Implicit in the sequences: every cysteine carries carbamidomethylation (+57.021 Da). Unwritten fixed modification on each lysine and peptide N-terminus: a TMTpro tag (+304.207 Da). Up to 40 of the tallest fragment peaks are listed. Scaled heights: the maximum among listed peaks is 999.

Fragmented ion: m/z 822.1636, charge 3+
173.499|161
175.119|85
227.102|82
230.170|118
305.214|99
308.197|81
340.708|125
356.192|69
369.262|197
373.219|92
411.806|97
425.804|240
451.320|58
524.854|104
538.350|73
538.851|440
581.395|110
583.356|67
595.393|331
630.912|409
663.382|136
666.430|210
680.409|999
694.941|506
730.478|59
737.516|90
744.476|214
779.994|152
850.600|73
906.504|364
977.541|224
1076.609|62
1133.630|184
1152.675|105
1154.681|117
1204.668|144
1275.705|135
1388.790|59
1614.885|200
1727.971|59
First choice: KLPELAAGVAPEPPLPTR
Match probability: 99%
Other contenders: none
PTMs: only the fixed ones; Matched intensity: 86%; Cleavages seen: 13 of 17; Order taken from the database: P3-E4, P11-E12, P14-L15, P16-T17
Fragment assignments:
175.12 → y1
373.22 → y3
583.36 → y5
680.41 → y6
340.71 → y6(2+)
906.50 → y8
977.54 → y9
1076.61 → y10
1133.63 → y11
1204.67 → y12
1275.71 → y13
1388.79 → y14
1614.89 → y16
1727.97 → y17
737.52 → b1
369.26 → b1(2+)
850.60 → b2
425.80 → b2(2+)
538.85 → b4(2+)
595.39 → b5(2+)
630.91 → b6(2+)
666.43 → b7(2+)
694.94 → b8(2+)
744.48 → b9(2+)
779.99 → b10(2+)
356.19 → y3-NH3
663.38 → y6-NH3
227.10 → internal PE
308.20 → internal PPL
305.21 → whole tag

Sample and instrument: Sampled organism(s): Rattus norvegicus. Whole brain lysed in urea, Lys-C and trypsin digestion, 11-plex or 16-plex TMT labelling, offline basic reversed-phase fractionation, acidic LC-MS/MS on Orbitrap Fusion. Digestion of the proteins employed trypsin. Acquired on Orbitrap Fusion with HCD.